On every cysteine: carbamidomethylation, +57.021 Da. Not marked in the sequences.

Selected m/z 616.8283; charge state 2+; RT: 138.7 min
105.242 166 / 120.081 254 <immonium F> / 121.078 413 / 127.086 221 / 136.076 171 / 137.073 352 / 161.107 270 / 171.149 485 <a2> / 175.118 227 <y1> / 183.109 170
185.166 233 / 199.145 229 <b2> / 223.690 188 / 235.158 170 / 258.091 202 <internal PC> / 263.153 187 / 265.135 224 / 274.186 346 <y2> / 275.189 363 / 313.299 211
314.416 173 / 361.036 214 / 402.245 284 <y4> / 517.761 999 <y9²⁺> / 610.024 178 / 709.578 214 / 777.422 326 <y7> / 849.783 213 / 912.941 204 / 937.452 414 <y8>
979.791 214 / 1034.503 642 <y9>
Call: VVPCDFIGAVR (almost certain)
Mods: only the fixed ones
Calculated monoisotopic mass: 1231.6383 Da
Mass error: +3.0 ppm
Cleavages seen: 6 of 10
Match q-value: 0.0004
Neutral mass: 1231.642 Da
Order not fixed by the main ion series: D5-I7, G8-A9

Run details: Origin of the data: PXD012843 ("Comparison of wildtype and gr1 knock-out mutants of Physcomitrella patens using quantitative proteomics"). Biological source: Physcomitrium patens. The study asks how loss of the plastid/mitochondrial glutathione reductase GR1 affects the moss proteome and redox balance. Wild-type background (redox sensor line) and gr1 knockout protonema were metabolically labelled with 15N and mixed, under low light or after 1 h of high light, with one label swap per light condition. Conditions of this sample: material: protonema; treatment: high light; time: 1 h; mixed genotypes: wild type background (plastid roGFP2 sensor line) and gr1 knockout. Proteolysis: trypsin. Note that the data were acquired on Q Exactive with HCD fragmentation.